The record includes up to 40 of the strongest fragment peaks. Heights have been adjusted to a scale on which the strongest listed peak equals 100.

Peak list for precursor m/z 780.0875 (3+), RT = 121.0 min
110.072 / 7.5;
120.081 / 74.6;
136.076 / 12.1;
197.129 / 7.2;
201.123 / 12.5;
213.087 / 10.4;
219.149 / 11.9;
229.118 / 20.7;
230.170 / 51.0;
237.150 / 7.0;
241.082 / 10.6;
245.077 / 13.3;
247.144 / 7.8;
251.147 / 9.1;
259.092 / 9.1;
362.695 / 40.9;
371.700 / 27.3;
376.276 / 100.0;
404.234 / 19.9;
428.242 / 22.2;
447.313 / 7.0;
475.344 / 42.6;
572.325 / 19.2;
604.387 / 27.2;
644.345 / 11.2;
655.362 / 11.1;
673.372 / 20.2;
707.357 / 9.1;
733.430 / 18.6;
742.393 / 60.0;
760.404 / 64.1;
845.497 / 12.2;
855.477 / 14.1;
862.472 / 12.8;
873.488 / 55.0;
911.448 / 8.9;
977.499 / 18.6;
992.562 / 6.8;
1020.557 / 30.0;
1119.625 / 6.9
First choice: [TMT6plex]-SSPATSLFVELDEEEVK[TMT6plex], probability 99%
Calculated mass: 2337.2357 Da
Explained intensity: 81%
Protein's organism: Homo sapiens
Measured neutral mass: 2337.241 Da
Residues whose order the peaks leave open: S1-S2, P3-A4, E10-L11
Fragment annotation:
110.072 / 7.5 (?);
120.081 / 74.6 (imm F);
136.076 / 12.1 (?);
197.129 / 7.2 (?);
201.123 / 12.5 (SL internal);
213.087 / 10.4 (?);
219.149 / 11.9 (FV-CO internal);
229.118 / 20.7 (VE internal);
230.170 / 51.0 (whole tag);
237.150 / 7.0 (?);
241.082 / 10.6 (EE-H2O internal);
245.077 / 13.3 (DE internal);
247.144 / 7.8 (FV internal);
251.147 / 9.1 (?);
259.092 / 9.1 (EE internal);
362.695 / 40.9 (?);
371.700 / 27.3 (?);
376.276 / 100.0 (y1);
404.234 / 19.9 (b2);
428.242 / 22.2 (?);
447.313 / 7.0 (?);
475.344 / 42.6 (y2);
572.325 / 19.2 (b4);
604.387 / 27.2 (y3);
644.345 / 11.2 (?);
655.362 / 11.1 (b5-H2O);
673.372 / 20.2 (b5);
707.357 / 9.1 (?);
733.430 / 18.6 (y4);
742.393 / 60.0 (b6-H2O);
760.404 / 64.1 (b6);
845.497 / 12.2 (a7);
855.477 / 14.1 (b7-H2O);
862.472 / 12.8 (y5);
873.488 / 55.0 (b7);
911.448 / 8.9 (?);
977.499 / 18.6 (y6);
992.562 / 6.8 (a8);
1020.557 / 30.0 (b8);
1119.625 / 6.9 (b9)

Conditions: Sample species: Homo sapiens. Digestion was done with trypsin. Setup: Q Exactive HF, HCD.